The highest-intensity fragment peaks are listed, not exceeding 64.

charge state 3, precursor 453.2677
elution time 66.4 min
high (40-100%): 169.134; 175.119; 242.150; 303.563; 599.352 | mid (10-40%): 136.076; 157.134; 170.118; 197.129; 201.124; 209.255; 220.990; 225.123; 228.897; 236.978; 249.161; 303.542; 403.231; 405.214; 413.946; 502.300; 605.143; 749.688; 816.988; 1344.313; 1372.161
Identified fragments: 136.076 = Imm-Y | 169.134 = PV-CO internal | 175.119 = y_1 | 197.129 = PV internal | 225.123 = b_2-NH3 | 242.150 = b_2 | 403.231 = y_3 | 405.214 = b_3 | 502.300 = y_4 | 599.352 = y_5
Top hit: LQYLQLPVLDR
Confidence: 99%
Next best: none
Calculated monoisotopic mass: 1356.7765 Da
Precursor error: +3.5 ppm
Matched intensity: 58%
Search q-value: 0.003
Protein: Complement factor D (A0A3Q2LBP6)
Position in protein: 326-336
Species: Equus caballus
Observed mass: 1356.781 Da
Order not shown by the fragments: L1-Q2, L4-L6, L9-D10

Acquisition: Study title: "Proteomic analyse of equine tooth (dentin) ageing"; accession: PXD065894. Source species: Equus caballus. The sample: material: dentin. Protease: trypsin. Measurements were performed with Q Exactive HF as the instrument.